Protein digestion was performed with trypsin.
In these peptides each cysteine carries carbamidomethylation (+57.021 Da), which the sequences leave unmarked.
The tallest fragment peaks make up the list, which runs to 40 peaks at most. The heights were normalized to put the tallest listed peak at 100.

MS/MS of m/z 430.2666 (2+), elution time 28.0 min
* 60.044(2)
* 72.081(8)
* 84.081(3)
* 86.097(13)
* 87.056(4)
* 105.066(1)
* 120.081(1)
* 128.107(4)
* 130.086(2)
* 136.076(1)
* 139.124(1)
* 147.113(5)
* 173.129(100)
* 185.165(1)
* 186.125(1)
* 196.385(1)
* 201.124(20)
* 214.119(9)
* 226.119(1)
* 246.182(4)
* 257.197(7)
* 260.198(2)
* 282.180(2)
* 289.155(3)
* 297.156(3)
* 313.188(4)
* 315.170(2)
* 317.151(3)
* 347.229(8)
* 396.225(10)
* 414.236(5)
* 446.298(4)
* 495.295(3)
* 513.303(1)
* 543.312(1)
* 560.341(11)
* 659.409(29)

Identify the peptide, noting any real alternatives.
SIVNVTVK
P(correct): 0.99

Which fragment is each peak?
a1+ (60.044), Imm-V (72.081), Imm-K-NH3 (84.081), Imm-L/I (86.097), Imm-N (87.056), y1-NH3+ (130.086), y1+ (147.113), a2+ (173.129), internal-VN-CO (186.125), b2+ (201.124), internal-VN (214.119), y2+ (246.182), b3-H2O+ (282.180), internal-VNV (313.188), y3+ (347.229), b4-H2O+ (396.225), b4+ (414.236), y4+ (446.298), b5-H2O+ (495.295), b5+ (513.303), y5-NH3+ (543.312), y5+ (560.341), y6+ (659.409)

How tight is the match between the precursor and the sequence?
The calculated m/z comes out at 430.2660, for an error of +1.4 ppm.

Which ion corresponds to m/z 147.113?
It is y1+ at m/z 147.113: the last residue (K), charge 1+.

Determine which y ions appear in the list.
y1, y2, y3, y4, y5 and y6.

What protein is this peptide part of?
Survival factor 1 (SMACR_01812, A0A8S9A091), residues 146 to 153.